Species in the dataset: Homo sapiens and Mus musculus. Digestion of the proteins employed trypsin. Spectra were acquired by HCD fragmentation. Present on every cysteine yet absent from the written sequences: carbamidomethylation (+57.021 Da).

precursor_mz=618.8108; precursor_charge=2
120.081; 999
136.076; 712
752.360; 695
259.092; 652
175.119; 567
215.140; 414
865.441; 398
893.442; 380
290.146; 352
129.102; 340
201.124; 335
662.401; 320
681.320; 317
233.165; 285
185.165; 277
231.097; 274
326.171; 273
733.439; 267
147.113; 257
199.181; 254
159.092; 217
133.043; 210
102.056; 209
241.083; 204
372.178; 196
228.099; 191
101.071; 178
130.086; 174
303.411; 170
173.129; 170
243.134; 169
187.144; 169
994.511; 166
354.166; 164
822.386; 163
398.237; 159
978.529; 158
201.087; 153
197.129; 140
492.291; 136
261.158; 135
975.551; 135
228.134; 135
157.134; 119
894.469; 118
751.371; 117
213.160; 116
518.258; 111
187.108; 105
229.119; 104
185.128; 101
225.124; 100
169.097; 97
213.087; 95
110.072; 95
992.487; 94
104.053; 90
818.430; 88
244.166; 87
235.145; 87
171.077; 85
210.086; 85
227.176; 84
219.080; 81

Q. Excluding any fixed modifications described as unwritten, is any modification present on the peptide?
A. Yes. Modification entry: deamidation on N8.

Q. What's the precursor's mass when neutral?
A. 1235.607 Da = 2 × (m/z − 1.00728).

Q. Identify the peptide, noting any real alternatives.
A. EEIIAYLN(+0.98)DR
Estimated probability: 0.99

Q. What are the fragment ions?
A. 102.056 [a1], 136.076 [immonium Y], 175.119 [y1], 231.097 [a2], 241.083 [b2-H2O], 259.092 [b2], 290.146 [y2], 354.166 [b3-H2O], 372.178 [b3], 518.258 [y4], 681.320 [y5], 752.360 [y6], 865.441 [y7], 978.529 [y8]

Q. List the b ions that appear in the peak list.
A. b2 and b3.